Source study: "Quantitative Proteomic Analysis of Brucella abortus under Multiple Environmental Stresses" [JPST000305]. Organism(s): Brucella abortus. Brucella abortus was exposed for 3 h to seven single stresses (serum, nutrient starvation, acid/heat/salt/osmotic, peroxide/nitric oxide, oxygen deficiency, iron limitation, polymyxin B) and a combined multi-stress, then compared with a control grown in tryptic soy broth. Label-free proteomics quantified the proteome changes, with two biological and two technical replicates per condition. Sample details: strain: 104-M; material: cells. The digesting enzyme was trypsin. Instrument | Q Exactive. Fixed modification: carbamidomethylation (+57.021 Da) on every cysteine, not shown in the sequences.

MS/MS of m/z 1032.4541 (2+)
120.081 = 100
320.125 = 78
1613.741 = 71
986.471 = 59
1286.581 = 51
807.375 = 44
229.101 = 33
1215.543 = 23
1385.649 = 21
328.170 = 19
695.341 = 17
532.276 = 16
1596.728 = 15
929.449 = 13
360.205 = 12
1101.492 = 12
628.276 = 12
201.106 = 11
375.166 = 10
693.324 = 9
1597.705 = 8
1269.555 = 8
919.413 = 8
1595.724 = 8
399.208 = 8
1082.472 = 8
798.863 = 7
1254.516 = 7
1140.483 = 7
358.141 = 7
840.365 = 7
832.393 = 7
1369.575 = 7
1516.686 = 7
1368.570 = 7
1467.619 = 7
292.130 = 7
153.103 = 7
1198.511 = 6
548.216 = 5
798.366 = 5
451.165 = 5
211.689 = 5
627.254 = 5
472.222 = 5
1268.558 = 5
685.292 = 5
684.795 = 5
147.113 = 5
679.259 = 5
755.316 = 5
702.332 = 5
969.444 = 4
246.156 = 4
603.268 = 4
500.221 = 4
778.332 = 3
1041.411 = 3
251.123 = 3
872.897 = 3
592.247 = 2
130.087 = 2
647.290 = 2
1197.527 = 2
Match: GDFMPMVANDGPHYGDNVK (prob. 0.99)
PTMs: none
Molecular formula: C89H130N24O29S2
Error: +2.9 ppm
Bond coverage: 13 of 18
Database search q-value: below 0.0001
From protein: UPF0423 protein BruAb2_0820 (BruAb2_0820, Q577H1)
Organism: Brucella abortus
Stretches of unproven order: G1-F3, G15-V18
Labelled peaks:
| m/z | ion |
|---|---|
| 120.08 | Imm-F |
| 320.13 | b3 |
| 1613.74 | y15 |
| 986.47 | y9 |
| 1286.58 | y12 |
| 807.38 | y15++ |
| 229.10 | internal MP |
| 1215.54 | y11 |
| 1385.65 | y13 |
| 328.17 | internal PMV |
| 695.34 | y6 |
| 532.28 | y5 |
| 1596.73 | y15-NH3 |
| 929.45 | y8 |
| 1101.49 | y10 |
| 628.28 | internal PMVAND |
| 201.11 | internal MP-CO |
| 693.32 | y13++ |
| 1269.56 | y12-NH3 |
| 1595.72 | y15-H2O |
| 399.21 | internal PMVA |
| 798.86 | y15-NH3++ |
| 832.39 | y7 |
| 1369.58 | b13 |
| 1516.69 | y14 |
| 292.13 | a3 |
| 1198.51 | y11-NH3 |
| 548.22 | b5 |
| 798.37 | y15-H2O++ |
| 451.17 | b4 |
| 1268.56 | y12-H2O |
| 685.29 | b13++ |
| 147.11 | y1 |
| 679.26 | b6 |
| 969.44 | y9-NH3 |
| 778.33 | b7 |
| 872.90 | y16++ |
| 130.09 | y1-NH3 |
| 1197.53 | y11-H2O |